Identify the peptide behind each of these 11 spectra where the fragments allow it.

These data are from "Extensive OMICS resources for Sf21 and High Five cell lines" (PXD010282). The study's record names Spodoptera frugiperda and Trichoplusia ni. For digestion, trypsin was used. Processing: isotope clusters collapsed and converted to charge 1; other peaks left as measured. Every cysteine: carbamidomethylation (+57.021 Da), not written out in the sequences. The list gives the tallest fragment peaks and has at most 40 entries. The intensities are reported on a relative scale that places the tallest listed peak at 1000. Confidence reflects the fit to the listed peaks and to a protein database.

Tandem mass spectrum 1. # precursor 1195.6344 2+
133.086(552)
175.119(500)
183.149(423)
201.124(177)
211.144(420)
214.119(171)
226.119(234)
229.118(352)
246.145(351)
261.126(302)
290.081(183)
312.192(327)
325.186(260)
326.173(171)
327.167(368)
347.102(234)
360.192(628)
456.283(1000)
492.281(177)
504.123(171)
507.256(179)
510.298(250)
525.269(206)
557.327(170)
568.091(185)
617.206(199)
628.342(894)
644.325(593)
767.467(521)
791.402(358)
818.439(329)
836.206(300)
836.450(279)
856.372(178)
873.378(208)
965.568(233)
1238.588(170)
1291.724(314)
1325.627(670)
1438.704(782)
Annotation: y2 246.145; y4 456.283; y5 557.327; y7 767.467; y9 965.568; y12 1291.724; b2 214.119; b8 873.378; y2-NH3 229.118; internal TPL 312.192; internal PIN 325.186; internal PQT 327.167; internal CEG 347.102; internal PQTPT 525.269
Match: NVECEGIALLPQTPTPLTPINL [fairly high]
Mass error: -0.9 ppm
Backbone bonds with an ion: 8 of 21

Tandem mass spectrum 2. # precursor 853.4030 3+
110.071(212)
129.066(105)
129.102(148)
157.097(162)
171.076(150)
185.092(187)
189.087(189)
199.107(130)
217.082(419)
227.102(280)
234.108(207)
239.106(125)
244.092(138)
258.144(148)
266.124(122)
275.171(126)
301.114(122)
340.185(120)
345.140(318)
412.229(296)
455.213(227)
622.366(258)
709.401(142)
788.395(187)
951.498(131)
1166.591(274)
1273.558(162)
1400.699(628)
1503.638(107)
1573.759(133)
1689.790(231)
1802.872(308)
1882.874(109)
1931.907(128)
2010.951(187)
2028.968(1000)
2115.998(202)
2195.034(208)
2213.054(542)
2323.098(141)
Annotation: y2 275.171; y3 412.229; y5 622.366; y6 709.401; y8 951.498; y10 1166.591; y12 1400.699; y15 1689.790; y16 1802.872; y17 1931.907; y18 2028.968; y19 2115.998; y20 2213.054; b2 217.082; b3 345.140; y1-H2O 129.102; y2-NH3 258.144; y18-H2O 2010.951; y20-H2O 2195.034; y21-H2O 2323.098; a2 189.087; internal PS-CO 157.097; internal PS 185.092; internal PE-CO 199.107; internal PE 227.102; internal DQ 244.092; internal HQ 266.124; internal PEL 340.185; internal PELD 455.213; Imm-H 110.071
Match: TDQPSPELDSSPHSQNQSPIHQK selected as M+1 [high]
Backbone bonds with an ion: 14 of 22

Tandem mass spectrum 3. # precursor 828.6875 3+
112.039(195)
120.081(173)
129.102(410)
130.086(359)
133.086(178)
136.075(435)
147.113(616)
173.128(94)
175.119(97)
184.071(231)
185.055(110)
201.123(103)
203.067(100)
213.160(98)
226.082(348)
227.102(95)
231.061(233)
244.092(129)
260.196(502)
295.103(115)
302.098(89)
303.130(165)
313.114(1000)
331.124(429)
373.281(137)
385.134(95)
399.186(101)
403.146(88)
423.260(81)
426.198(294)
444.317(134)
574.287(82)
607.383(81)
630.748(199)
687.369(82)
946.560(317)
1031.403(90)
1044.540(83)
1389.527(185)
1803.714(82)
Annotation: y1 147.113; y2 260.196; y3 423.260; b2 231.061; b3 302.098; b4 403.146; b12 1389.527; b16 1803.714; y1-H2O 129.102; y1-NH3 130.086; b4-H2O 385.134; a2 203.067; Imm-Y 136.075
Match: DDATLLSEYVDELADDEEYIK, carrying a calcium ion in place of two protons (+37.947 Da) at an undetermined site [low]

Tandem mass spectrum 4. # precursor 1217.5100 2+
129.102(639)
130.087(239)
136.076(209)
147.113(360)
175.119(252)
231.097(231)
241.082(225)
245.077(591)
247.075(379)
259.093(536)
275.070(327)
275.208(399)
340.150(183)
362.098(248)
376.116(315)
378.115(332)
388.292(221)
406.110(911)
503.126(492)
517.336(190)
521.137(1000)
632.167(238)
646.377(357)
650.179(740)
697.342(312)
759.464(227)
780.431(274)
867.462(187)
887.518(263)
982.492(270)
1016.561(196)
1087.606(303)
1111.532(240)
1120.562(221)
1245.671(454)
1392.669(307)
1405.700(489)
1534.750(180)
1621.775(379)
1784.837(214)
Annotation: y1 147.113; y2 275.208; y3 388.292; y4 517.336; y5 646.377; y6 759.464; y7 887.518; y8 1016.561; y9 1087.606; y11 1245.671; y12 1405.700; y13 1534.750; y14 1621.775; y15 1784.837; b2 275.070; b3 406.110; b4 521.137; b5 650.179; y1-H2O 129.102; y1-NH3 130.087; b4-H2O 503.126; b5-H2O 632.167; a2 247.075; a3 378.115; internal EE-CO 231.097; internal EE-H2O 241.082; internal DE 245.077; internal EE 259.093; internal MDE 376.116; Imm-Y 136.076
Match: [Formyl]-MDMDEYSECGTAEQIEEIKK [medium]

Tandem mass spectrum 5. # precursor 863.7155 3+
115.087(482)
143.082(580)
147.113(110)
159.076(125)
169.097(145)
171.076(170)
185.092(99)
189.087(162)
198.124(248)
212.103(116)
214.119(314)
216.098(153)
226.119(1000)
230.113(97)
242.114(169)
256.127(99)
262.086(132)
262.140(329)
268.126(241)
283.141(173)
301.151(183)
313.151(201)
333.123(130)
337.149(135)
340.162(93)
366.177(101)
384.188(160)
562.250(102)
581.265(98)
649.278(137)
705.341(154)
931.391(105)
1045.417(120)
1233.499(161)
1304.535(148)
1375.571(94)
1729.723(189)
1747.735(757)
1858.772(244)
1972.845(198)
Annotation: y1 147.113; y2 262.140; y3++ 189.087; y5 562.250; y6 649.278; y10 1045.417; y12 1233.499; y13 1304.535; y14 1375.571; y18 1747.735; y20 1972.845; b2 143.082; b3 214.119; b4 301.151; y18-H2O 1729.723; y19-NH3 1858.772; b4-H2O 283.141; b5-H2O 384.188; a2 115.087; internal AS 159.076; internal PS 185.092; internal QP-CO 198.124; internal AAS-H2O 212.103; internal SQ 216.098; internal QP 226.119; internal AAS 230.113; internal SQP 313.151
Match: AAASTSQPQPSTSAASTN[Deamidated]GSHSNADDK [low]

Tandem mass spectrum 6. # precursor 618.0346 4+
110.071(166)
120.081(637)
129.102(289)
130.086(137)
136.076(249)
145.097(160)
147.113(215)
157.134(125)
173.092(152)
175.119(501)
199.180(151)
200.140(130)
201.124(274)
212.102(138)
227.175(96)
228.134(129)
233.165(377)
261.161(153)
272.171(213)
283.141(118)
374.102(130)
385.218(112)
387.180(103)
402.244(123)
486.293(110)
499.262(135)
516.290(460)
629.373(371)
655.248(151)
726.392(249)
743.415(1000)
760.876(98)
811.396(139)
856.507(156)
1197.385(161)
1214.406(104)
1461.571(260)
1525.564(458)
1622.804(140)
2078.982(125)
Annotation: y1 175.119; y3 402.244; y4 516.290; y5 629.373; y6 743.415; y7 856.507; y19 2078.982; b11 1214.406; y3-NH3 385.218; y4-NH3 499.262; y6-NH3 726.392; b3-NH3 374.102; b6-H2O 655.248; b11-NH3 1197.385; b14-NH3 1525.564; internal TA-CO 145.097; internal TA 173.092; internal LN-CO 200.140; internal PN 212.102; internal LN 228.134; internal PNA 283.141
Match: QDM[Oxidation]PNAMTAAELTNALNLNNLR with a calcium ion in place of two protons (+37.947 Da); the site is not settled [low]

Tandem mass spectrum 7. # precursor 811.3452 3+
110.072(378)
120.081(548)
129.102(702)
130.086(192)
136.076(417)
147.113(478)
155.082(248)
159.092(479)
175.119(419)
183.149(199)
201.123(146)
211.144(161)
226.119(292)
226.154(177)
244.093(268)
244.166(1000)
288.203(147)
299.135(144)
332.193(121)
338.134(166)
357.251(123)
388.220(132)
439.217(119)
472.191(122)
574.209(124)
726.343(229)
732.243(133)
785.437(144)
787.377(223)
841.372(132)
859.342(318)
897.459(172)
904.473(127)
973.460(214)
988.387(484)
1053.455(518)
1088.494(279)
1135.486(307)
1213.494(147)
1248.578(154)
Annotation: y1 147.113; y2 244.166; y3 357.251; y7 787.377; y8 973.460; y9 1088.494; b5 574.209; b8 859.342; b9 988.387; b12 1213.494; y1-H2O 129.102; y1-NH3 130.086; y2-H2O 226.154; internal PG 155.082; internal LP-CO 183.149; internal LP 211.144; internal PGA 226.119; Imm-H 110.072; Imm-W 159.092
Match: MSSMHGLDEPGAMDWDEDALPK [fairly high]
Mass error: +0.3 ppm
Backbone bonds with an ion: 10 of 21

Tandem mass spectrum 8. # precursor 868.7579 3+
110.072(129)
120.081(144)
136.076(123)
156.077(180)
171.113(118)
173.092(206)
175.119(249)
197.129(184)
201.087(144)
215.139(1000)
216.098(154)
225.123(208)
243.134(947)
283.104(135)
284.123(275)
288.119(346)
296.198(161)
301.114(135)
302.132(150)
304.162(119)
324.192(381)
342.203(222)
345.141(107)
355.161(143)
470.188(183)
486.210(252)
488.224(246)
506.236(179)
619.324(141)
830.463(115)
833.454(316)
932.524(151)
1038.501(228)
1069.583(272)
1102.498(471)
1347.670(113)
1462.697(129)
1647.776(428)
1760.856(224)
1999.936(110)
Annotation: y1 175.119; y2 304.162; y3 506.236; y4 619.324; y6 833.454; y7 932.524; y8 1069.583; y10 1347.670; y11 1462.697; y13 1647.776; y14 1760.856; b2 243.134; b3 342.203; y3-H2O 488.224; y16-H2O 1999.936; b2-H2O 225.123; b3-H2O 324.192; a2 215.139; internal VA 171.113; internal SQ 216.098; internal GQD 301.114; internal SQE 345.141; Imm-H 110.072; Imm-Y 136.076
Match: ELVASSQELGQDYDHVTLLW[Oxidation]ER [fairly high]
Mass error: +0.6 ppm
Backbone bonds with an ion: 13 of 21

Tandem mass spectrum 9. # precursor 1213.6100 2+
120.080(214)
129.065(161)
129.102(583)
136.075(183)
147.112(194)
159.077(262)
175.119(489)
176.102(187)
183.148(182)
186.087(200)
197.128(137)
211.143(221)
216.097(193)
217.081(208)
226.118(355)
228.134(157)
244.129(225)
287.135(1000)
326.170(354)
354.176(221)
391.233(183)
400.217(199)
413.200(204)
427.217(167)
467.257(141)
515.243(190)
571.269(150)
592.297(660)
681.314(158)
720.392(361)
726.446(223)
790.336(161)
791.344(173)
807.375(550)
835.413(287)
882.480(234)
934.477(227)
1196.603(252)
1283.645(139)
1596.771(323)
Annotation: y5 592.297; y6 720.392; y7 835.413; y8 934.477; y11 1283.645; y14 1596.771; b2 159.077; b3 287.135; b4 400.217; b5 515.243; internal PID 326.170; internal PIDT 427.217; Imm-F 120.080; Imm-Y 136.075
Match: TGQLDTTLGQQYSVVDKPIDTF [fairly high]
Mass error: +1.7 ppm
Backbone bonds with an ion: 10 of 21
Protein: Protein 4.1 homolog isoform X1 (LOC118277426, A0A9R0DGM8)
Protein's organism: Spodoptera frugiperda

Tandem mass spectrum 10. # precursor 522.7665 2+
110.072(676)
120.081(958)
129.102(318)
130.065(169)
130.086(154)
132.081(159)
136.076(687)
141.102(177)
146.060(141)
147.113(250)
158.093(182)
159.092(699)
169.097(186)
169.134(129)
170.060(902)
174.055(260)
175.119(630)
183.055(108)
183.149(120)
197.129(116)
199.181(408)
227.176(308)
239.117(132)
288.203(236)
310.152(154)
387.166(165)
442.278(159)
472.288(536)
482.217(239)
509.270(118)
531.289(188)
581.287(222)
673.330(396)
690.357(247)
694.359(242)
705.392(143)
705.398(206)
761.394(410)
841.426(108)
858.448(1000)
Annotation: y1 175.119; y4 472.288; y5 690.357; y6 761.394; y7 858.448; y1-NH3 158.093; y5-NH3 673.330; y7-NH3 841.426; internal PAW[Dioxidation] 387.166; Imm-W 159.092
Match: WPAW[Dioxidation]PVTR [fairly high]
Mass error: -0.4 ppm
Backbone bonds with an ion: 5 of 7

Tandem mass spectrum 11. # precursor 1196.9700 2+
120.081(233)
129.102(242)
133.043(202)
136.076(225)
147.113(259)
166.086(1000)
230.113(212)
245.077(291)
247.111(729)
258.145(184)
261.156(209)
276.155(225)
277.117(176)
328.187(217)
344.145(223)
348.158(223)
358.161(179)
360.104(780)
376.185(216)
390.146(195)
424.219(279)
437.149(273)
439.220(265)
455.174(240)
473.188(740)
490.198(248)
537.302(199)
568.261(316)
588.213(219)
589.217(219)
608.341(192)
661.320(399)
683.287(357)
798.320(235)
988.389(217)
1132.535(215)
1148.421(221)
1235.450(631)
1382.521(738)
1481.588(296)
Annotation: y1 147.113; y2 276.155; y3 439.220; y4 568.261; y5 683.287; y6 798.320; y7 988.389; y8 1148.421; y9 1235.450; y10 1382.521; y11 1481.588; b2 247.111; b3 348.158; y1-H2O 129.102; y2-H2O 258.145; internal TQ 230.113; internal DE 245.077; internal FE 277.117; internal DDE 360.104; internal FEV 376.185; internal TQC 390.146; internal CFE 437.149; Imm-F 120.081; Imm-C(cam) 133.043; Imm-Y 136.076
Match: VM[Oxidation]TQCFEVFSCW[Trp->Kynurenin]DDEYEK [fairly high]
Mass error: -3.3 ppm
Backbone bonds with an ion: 13 of 17